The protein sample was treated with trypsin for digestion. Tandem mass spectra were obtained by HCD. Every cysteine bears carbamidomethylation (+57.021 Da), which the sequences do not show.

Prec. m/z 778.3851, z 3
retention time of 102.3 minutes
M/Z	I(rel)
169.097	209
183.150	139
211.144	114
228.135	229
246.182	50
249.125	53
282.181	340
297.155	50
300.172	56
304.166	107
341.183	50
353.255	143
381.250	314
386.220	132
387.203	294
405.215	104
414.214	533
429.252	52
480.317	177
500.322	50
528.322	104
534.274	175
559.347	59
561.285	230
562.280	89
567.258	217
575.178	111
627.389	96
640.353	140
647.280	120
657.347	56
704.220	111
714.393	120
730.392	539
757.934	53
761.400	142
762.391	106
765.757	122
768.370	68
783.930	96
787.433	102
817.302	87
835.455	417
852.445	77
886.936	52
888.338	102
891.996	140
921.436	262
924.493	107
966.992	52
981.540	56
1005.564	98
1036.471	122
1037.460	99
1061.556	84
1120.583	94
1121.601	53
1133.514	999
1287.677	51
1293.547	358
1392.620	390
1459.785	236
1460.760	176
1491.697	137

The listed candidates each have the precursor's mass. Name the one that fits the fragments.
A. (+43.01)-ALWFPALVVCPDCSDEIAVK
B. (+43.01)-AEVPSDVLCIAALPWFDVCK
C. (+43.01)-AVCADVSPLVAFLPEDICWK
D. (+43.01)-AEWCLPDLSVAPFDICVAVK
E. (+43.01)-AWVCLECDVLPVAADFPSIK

Answer: A

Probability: 0.99
Peaks accounted for: y2 = 246.182; y5 = 559.347; y7 = 761.400; y8 = 921.436; y9 = 1036.471; y10 = 1133.514; y10++ = 567.258; y11 = 1293.547; y11++ = 647.280; y12 = 1392.620; y13 = 1491.697; y16++ = 886.936; b2 = 228.135; b3 = 414.214; b4 = 561.285; y6-NH3 = 657.347; a3 = 386.220; internal PAL = 282.181; internal PALV = 381.250; internal FPAL = 429.252; internal PALVV = 480.317; internal PDCSD = 575.178; internal PALVVC = 640.353; internal PDCSDE = 704.220